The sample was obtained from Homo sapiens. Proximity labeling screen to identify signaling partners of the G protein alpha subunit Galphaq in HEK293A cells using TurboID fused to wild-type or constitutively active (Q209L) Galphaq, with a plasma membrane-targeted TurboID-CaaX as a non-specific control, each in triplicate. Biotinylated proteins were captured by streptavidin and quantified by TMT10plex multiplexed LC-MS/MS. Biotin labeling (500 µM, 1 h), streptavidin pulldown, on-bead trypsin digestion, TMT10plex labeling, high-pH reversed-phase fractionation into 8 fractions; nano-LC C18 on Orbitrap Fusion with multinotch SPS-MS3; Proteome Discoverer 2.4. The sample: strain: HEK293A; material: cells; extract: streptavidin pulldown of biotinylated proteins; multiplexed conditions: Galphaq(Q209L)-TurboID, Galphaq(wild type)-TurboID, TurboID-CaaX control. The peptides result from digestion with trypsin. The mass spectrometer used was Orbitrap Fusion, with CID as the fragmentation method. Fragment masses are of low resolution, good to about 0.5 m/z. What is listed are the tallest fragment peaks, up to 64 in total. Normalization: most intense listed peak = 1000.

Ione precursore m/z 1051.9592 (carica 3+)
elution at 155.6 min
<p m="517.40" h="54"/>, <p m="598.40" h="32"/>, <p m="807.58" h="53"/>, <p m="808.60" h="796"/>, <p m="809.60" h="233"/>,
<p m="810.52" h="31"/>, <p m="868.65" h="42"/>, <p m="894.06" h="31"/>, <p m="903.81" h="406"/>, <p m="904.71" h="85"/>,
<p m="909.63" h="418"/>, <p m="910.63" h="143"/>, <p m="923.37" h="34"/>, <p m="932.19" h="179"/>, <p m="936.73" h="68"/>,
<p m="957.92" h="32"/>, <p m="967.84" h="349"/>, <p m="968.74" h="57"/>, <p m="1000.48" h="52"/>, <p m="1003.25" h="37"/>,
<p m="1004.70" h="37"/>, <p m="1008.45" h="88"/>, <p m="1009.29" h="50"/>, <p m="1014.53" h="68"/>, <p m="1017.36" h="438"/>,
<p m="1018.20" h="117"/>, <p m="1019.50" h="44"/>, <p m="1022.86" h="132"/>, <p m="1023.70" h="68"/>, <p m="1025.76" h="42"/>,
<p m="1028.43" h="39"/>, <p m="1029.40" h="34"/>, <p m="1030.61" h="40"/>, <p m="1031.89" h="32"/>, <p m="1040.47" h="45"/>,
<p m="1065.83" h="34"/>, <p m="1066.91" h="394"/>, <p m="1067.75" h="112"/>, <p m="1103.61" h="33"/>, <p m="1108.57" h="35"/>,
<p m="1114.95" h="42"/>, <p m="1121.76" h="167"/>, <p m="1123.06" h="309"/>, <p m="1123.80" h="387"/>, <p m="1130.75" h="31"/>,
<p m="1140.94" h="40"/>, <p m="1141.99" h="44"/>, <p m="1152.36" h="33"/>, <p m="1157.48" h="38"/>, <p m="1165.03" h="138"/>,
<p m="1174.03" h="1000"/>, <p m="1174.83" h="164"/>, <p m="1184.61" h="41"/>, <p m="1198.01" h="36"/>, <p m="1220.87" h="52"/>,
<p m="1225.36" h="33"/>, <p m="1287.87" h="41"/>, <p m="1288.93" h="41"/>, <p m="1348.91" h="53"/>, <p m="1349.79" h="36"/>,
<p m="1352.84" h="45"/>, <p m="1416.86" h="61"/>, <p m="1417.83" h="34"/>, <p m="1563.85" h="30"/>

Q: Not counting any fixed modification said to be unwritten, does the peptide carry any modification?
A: Yes, record a TMTpro tag on the N-terminus and a TMTpro tag on K24.

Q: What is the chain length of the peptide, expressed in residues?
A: A total of 24 residues.

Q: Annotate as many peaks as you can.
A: y2 +FK(tmtpro) 598.40 | y4 +PL 808.60 | y5 +T 909.63 | y6 +L 1022.86 | y7 +V 1121.76 | y8 +V 1220.87 | y10 +GA 1348.91 | b2 +(tmtpro)-VL 517.40 | b8 1140.94 | b9 +F 1287.87 | b10 +E 1416.86 | b11 +F 1563.85 | b14²⁺ +GNA 903.81 | b15²⁺ +G 932.19 | b16²⁺ +A 967.84 | b17²⁺ +V 1017.36 | b18²⁺ +V 1066.91 | b19²⁺ +L 1123.06 | b20²⁺ +T 1174.03 | y6-H2O 1004.70 | b17-H2O²⁺ 1008.45 | b20-H2O²⁺ 1165.03 | y4 M+1 809.60 | y5 M+1 910.63 | y6 M+1 1023.70 | b9 M+1 1288.93 | y10 M+1 1349.79 | b10 M+1 1417.83

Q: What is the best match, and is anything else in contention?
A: (tmtpro)-VLPQLLTAFEFGNAGAVVLTPLFK(tmtpro)
ID confidence: near certain, 99%
Runners-up: n/a

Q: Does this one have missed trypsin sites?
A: Count: 0.

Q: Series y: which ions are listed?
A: y2, y4, y5, y6, y7, y8 and y10.